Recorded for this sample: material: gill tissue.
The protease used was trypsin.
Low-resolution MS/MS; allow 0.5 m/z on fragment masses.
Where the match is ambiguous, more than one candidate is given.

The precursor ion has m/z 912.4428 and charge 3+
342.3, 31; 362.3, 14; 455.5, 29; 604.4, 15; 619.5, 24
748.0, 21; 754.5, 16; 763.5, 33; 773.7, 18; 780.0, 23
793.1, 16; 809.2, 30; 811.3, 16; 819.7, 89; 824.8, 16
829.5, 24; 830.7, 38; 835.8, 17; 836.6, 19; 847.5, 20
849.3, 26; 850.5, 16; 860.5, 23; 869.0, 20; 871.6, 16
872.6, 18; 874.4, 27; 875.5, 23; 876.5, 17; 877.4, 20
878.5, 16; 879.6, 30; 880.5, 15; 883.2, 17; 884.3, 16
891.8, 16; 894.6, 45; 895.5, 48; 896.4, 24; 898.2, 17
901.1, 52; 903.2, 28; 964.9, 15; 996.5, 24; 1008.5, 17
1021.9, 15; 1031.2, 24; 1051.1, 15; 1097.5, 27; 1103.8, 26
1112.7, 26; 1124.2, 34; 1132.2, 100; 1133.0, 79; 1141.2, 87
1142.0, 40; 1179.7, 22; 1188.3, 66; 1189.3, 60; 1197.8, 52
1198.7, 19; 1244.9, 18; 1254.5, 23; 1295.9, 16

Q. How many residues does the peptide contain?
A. 25 residues.

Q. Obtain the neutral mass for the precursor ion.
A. 2734.307 Da, calculated as (m/z − 1.00728) × 3.

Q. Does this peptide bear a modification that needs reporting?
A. Yes, the following: oxidation on M17.

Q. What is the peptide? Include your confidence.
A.
* DLLIGYNSTSLSNFITM(ox)TEEGANTK 0.99

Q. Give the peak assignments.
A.
mz,ion
342.3,b3
362.3,y3
455.5,b4
619.5,y6
754.5,b14-H2O^2
763.5,b14^2
780.0,y14^2
836.6,y15^2
849.3,y8
850.5,y8 isotope
996.5,y9
1031.2,y19^2
1097.5,y10
1112.7,y20^2
1141.2,y21^2
1197.8,y22^2
1244.9,b23^2
1254.5,y23^2

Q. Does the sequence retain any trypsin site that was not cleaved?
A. Zero.